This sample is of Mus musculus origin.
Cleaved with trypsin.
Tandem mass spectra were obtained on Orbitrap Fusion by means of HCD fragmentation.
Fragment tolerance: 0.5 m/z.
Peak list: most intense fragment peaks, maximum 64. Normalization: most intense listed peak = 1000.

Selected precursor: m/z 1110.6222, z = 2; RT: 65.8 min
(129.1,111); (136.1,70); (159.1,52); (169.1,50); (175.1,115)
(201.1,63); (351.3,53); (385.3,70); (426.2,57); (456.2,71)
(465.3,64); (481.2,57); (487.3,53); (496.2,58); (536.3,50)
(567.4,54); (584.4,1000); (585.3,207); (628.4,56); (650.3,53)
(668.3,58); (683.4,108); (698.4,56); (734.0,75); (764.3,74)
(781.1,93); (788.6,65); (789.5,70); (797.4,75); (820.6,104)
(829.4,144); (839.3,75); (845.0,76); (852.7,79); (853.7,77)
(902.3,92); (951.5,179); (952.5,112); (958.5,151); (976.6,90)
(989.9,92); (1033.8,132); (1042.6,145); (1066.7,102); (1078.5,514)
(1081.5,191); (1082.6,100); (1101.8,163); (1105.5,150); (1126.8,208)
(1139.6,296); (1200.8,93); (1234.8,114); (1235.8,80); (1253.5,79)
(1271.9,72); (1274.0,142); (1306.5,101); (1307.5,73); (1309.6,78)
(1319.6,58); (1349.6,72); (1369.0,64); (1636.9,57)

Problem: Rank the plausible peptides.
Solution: SAILEATPKEVPMVAVPPVGSK
Assignment confidence: 99%

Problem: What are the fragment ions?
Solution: y5 = 487.3, y6 = 584.4, y7 = 683.4, y11 = 1081.5, y13 = 1309.6, b2 = 159.1, b4 = 385.3, b6 = 585.3, b11 = 1139.6, b14^2 = 734.0, b16 = 1636.9, y1-H2O = 129.1, y17-H2O^2 = 845.0, b5-H2O = 496.2, b7-H2O = 668.3, b13-H2O = 1349.6, parent-H2O^2 = 1101.8, y11+i = 1082.6

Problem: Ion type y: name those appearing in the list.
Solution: y5, y6, y7, y11 and y13.

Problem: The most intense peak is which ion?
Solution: m/z 584.4 is due to y6, that is, the last 6 residues (PPVGSK), charge 1+.

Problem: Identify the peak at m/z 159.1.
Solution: For m/z 159.1, the assignment is b2: the first 2 residues (SA), charge 1+.

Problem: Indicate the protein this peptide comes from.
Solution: Ribosome-binding protein 1 (Rrbp1, Q99PL5), residues 167 to 188.